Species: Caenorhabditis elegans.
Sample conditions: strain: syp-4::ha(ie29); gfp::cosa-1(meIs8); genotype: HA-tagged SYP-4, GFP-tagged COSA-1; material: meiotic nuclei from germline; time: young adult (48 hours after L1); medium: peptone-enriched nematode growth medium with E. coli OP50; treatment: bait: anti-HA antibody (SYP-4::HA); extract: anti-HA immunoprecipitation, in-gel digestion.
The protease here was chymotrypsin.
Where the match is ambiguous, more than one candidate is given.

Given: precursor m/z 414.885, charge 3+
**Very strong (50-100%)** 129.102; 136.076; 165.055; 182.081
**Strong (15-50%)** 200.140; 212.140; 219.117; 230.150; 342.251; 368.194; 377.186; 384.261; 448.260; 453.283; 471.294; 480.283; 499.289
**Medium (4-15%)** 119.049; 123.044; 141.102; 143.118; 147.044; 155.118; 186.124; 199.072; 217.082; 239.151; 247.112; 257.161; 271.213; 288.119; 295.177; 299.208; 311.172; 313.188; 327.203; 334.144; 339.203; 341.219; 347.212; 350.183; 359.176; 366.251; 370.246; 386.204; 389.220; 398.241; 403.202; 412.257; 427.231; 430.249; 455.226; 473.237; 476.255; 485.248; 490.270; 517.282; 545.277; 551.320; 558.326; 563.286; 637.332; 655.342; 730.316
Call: TKM[Oxidation]VSEAKGIY 0.99
Elemental formula: C54H91N13O18S; Intensity explained: 41%; Protein match: Synaptonemal complex protein 4 (syp-4, Q9N5K3); Position in protein: 49-59
Fragment ions:
  136.076 immonium Y
  182.081 y1+
  212.140 b2-H2O+
  230.150 b2+
  257.161 AKG internal
  288.119 SEA internal
  299.208 KGI internal
  313.188 b3-CH4SO+
  334.144 M[Oxidation]VS internal
  359.176 b3-H2O+
  370.246 AKGI internal
  377.186 b3+
  386.204 EAKG internal
  412.257 b4-CH4SO+
  448.260 a4+
  476.255 b4+
  480.283 y4+
  499.289 b5-CH4SO+
  545.277 b5-H2O+
  551.320 y5+
  563.286 b5+